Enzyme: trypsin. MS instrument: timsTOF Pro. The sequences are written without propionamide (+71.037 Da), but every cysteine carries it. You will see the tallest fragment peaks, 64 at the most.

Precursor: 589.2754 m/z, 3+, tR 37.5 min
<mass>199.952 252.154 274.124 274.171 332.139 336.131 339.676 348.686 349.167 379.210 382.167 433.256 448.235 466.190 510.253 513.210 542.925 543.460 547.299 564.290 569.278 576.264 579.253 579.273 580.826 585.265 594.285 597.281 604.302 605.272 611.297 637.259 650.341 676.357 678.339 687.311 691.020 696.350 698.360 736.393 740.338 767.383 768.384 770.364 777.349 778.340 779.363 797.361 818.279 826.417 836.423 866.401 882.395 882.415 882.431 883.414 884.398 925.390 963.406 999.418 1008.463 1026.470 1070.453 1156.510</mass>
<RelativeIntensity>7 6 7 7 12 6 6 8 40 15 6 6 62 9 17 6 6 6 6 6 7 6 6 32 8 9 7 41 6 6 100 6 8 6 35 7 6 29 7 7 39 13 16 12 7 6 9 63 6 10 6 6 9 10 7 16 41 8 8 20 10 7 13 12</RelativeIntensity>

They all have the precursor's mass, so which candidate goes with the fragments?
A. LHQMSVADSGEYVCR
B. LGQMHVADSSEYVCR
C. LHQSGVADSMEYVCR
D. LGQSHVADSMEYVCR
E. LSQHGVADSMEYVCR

A. Matched b and y ions: 16 for A, 5 for B, 6 for C, 5 for D and 5 for E.

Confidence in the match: near certain
Explained peaks: 274.12 internal-VC, 332.14 y2-NH3, 339.68 b6-H2O^2+, 349.17 y2, 379.21 b3, 448.24 y3, 510.25 b4, 576.26 y10-H2O^2+, 579.27 b5-H2O, 585.27 y10^2+, 597.28 b5, 611.30 y4, 678.34 b6-H2O, 696.35 b6, 740.34 y5, 767.38 b7, 797.36 y6, 882.42 b8, 884.40 y7, 999.42 y8, 1008.46 b10-H2O, 1026.47 b10, 1070.45 y9